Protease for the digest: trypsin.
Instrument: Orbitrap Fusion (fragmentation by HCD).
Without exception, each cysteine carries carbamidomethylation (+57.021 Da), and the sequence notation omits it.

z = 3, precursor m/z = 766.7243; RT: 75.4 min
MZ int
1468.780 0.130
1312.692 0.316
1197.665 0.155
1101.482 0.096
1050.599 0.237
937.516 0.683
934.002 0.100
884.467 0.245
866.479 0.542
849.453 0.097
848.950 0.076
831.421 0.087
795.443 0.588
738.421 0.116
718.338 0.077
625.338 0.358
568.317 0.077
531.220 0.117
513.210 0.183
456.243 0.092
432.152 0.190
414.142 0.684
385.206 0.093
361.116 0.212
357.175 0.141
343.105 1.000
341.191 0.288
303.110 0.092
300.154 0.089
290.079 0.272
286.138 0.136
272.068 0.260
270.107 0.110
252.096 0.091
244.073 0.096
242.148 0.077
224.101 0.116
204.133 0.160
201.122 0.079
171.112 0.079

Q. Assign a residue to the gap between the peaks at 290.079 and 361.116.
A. Between the peaks lies a gap of 71.037, matching alanine (A), for which the residue mass is 71.037.

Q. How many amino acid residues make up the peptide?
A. Its length is 23 residues.

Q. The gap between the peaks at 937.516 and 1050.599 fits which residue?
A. Peak-to-peak difference 113.083; matches leucine or isoleucine (L/I), residue mass 113.084.

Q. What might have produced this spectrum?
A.
* ECAAVADLGVDFLAAGIGNIHGK (almost certain, 99%)

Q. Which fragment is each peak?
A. b3-18 at 343.105; b4-18 at 414.142; y10 at 937.516; y8 at 795.443; y9 at 866.479; y6 at 625.338; y13 at 1312.692; y3 at 341.191; b2 at 290.079; b2-18 at 272.068; y18^2+ at 884.467; y11 at 1050.599; b3 at 361.116; b4 at 432.152; b5-18 at 513.210; y2 at 204.133; y12 at 1197.665; int. AVAD at 357.175; int. VAD at 286.138; y15 at 1468.780; b5 at 531.220; y7 at 738.421; y19^2+ at 934.002; y9-17 at 849.453; b11 at 1101.482; int. DLGV at 385.206; int. CAA at 303.110; int. ADL at 300.154; int. AV at 171.112; y5 at 568.317; int. AAV at 242.148; y17^2+ at 848.950

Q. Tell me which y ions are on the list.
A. y2, y3, y5, y6, y7, y8, y9, y10, y11, y12, y13, y15, y17, y18 and y19.

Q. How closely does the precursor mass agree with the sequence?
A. The calculated m/z is 766.7231, so the error is +1.6 ppm.

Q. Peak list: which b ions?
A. b2, b3, b4, b5 and b11.